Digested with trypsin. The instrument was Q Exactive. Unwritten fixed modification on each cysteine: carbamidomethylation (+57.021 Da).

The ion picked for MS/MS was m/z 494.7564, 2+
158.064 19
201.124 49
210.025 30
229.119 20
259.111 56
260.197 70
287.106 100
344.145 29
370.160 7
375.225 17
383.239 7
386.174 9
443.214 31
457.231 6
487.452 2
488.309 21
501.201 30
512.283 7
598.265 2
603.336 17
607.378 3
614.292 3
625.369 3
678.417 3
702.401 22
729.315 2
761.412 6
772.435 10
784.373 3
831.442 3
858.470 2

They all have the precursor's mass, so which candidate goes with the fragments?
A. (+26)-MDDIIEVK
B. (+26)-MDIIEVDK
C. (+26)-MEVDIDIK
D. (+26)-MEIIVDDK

(+26)-MEVDIDIK, option C.

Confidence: high, 90%
Peaks accounted for:
158.064,b(1)
201.124,int EV-CO
229.119,int EV
259.111,a(2)
260.197,y(2)
287.106,b(2)
344.145,int EVD
375.225,y(3)
386.174,b(3)
443.214,int VDID
457.231,int EVDI
488.309,y(4)
501.201,b(4)
603.336,y(5)
614.292,b(5)
702.401,y(6)
729.315,b(6)
831.442,y(7)